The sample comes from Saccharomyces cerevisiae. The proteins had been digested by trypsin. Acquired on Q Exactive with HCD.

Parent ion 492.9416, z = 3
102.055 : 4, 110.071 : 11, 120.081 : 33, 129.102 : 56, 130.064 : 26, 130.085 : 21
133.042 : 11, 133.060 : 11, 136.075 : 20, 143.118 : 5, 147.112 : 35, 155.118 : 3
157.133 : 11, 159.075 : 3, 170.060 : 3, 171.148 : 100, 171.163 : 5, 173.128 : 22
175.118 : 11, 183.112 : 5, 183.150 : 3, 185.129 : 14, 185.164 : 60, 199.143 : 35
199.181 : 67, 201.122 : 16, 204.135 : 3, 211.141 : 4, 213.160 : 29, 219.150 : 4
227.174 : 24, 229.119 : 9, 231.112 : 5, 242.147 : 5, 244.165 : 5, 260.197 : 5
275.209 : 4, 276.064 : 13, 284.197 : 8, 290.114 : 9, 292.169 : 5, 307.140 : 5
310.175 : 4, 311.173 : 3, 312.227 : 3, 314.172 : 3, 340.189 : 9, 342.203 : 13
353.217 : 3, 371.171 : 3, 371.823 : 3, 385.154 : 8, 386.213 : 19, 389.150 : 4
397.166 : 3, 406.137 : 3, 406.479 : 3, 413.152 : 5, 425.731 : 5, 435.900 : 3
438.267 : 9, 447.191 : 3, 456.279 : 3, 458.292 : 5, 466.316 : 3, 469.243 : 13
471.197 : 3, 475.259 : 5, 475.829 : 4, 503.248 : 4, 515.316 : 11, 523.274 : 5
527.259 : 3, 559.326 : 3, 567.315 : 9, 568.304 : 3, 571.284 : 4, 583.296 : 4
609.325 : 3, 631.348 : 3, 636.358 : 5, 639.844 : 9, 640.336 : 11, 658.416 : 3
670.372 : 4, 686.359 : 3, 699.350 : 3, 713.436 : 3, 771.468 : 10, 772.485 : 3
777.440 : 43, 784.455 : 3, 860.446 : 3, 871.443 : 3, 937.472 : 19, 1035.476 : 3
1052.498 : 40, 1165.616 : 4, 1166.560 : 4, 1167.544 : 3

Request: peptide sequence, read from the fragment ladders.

For the precursor at m/z 492.9416 in charge state 3+, the neutral mass is 1475.803 Da.

y ladder from the C-terminus, baseline water + proton = 19.018:
y1 147.112: +128.094 = K
y2 275.209: +128.097 = K
y3 438.267: +163.058 = Y
y4 567.315: +129.048 = E
y6 777.440: +210.125 = a gap that may be L/I + P (this step gives no order)
y7 937.472: +160.032 = C(+57.02)
y8 1052.498: +115.026 = D
Final y -> MH+: 424.31 = an unassigned stretch

b ladder, starting at 1.007 for a proton, read from the N-terminus:
b2 199.143: +198.136 = perhaps V + V
b3 312.227: +113.084 = L/I

Across the two ladders, b 312.227 to the complement of y 1052.498: 113.09 = L/I

Putting the steps together: <198.136>LLDC(+57.02)<210.125>EYKK. This is not a full sequence. Leu and Ile weigh the same, so both are written L.

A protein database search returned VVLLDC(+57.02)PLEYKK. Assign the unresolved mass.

- VV: calculated 198.137, observed 198.136
- PL: calculated 210.137, observed 210.125
Its calculated mass is 1475.806 Da, and the precursor gives 1475.803.

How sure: 0.99
Annotated peaks: 102.055 imm. E; 129.102 y1-H2O; 130.085 y1-NH3; 133.042 imm. C(cam); 136.075 imm. Y; 147.112 y1; 171.148 a2; 199.143 b2; 275.209 y2; 312.227 b3; 342.203 internal LLD; 371.171 internal C(+57.02)PL; 389.150 internal LDC(+57.02); 438.267 y3; 469.243 y7^2; 503.248 internal PLEY; 567.315 y4; 583.296 y9^2; 639.844 y10^2; 777.440 y6; 937.472 y7; 1035.476 y8-NH3; 1052.498 y8